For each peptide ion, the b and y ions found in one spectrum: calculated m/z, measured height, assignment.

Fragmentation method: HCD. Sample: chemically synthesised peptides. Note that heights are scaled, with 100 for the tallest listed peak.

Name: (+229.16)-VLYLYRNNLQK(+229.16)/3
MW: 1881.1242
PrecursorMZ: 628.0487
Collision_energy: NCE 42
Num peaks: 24
329.239 100 b1
376.276 83 y1
442.323 77 b2
501.306 4 y6²⁺
504.334 50 y2
519.321 8 b6²⁺
576.342 3 b7²⁺
582.838 3 y7²⁺
605.386 71 b3
617.418 18 y3
633.364 9 b8²⁺
639.380 5 y8²⁺
689.906 2 b9²⁺
718.470 47 b4
720.912 11 y9²⁺
731.461 11 y4
753.935 5 b10²⁺
777.454 21 y10²⁺
845.504 15 y5
881.533 12 b5
1001.605 1 y6
1037.635 1 b6
1164.669 1 y7
1277.753 1 y8

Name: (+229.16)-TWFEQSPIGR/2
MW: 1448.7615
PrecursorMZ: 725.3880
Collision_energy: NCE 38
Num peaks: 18
175.119 71 y1
232.140 23 y2
331.218 100 b1
345.224 5 y3
442.277 52 y4
517.297 58 b2
529.309 33 y5
657.368 63 y6
664.366 60 b3
786.410 30 y7
793.408 76 b4
921.467 51 b5
933.479 49 y8
1008.499 56 b6
1105.552 2 b7
1119.558 69 y9
1218.636 7 b8
1275.657 17 b9

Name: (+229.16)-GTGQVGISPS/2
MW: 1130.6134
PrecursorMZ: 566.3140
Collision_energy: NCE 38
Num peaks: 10
203.103 100 y2
287.192 2 b1
290.135 22 y3
388.239 6 b2
445.261 7 b3
573.319 56 b4
672.388 23 b5
729.409 83 b6
842.493 22 b7
929.525 16 b8

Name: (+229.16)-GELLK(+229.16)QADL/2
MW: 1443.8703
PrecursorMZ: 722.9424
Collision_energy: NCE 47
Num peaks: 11
132.102 1 y1
247.129 2 y2
287.192 22 b1
416.234 100 b2
500.334 7 b5²⁺
529.318 60 b3
564.363 5 b6²⁺
642.402 26 b4
657.395 3 b8²⁺
803.482 5 y5
916.567 2 y6

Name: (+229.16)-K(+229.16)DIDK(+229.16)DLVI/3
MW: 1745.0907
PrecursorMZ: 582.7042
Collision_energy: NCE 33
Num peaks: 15
132.102 6 y1
231.170 6 y2
294.218 8 b1²⁺
351.731 100 b2²⁺
408.273 14 b3²⁺
408.773 6 y5²⁺
465.787 61 b4²⁺
466.287 28 y6²⁺
701.929 11 b6²⁺
758.471 14 b7²⁺
808.005 8 b8²⁺
816.539 19 y5
931.566 8 y6
1044.650 17 y7
1159.677 3 y8

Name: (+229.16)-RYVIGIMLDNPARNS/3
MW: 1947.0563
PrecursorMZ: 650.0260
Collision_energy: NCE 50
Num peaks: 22
106.050 4 y1
193.639 74 b1²⁺
220.093 7 y2
275.171 38 b2²⁺
324.705 44 b3²⁺
376.194 17 y3
381.247 21 b4²⁺
386.271 71 b1
409.758 100 b5²⁺
447.231 17 y4
466.300 40 b6²⁺
531.820 21 b7²⁺
544.284 74 y5
549.335 28 b2
645.876 26 b9²⁺
648.403 35 b3
658.327 85 y6
761.487 18 b4
773.354 22 y7
818.509 90 b5
931.593 19 b6
1062.633 6 b7

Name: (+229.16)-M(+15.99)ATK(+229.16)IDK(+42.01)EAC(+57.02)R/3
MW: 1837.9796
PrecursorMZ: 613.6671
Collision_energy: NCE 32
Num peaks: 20
175.119 48 y1
335.150 5 y2
377.206 11 b1
406.187 47 y3
448.243 4 b2
453.778 12 b4²⁺
510.320 14 b5²⁺
535.229 7 y4
549.290 2 b3
567.833 100 b6²⁺
645.856 38 y8²⁺
652.886 10 b7²⁺
696.379 12 y9²⁺
705.335 71 y5
717.407 27 b8²⁺
731.898 43 y10²⁺
752.926 15 b9²⁺
820.362 6 y6
832.941 10 b10²⁺
933.446 4 y7

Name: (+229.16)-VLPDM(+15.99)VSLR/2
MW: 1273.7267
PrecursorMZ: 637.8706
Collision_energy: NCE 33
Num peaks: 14
175.119 53 y1
288.203 8 y2
329.239 97 b1
375.235 3 y3
417.213 3 y7²⁺
442.323 93 b2
474.303 5 y4
621.339 35 y5
654.402 100 b4
801.438 9 b5
833.419 19 y7
900.506 5 b6
946.503 12 y8
987.538 6 b7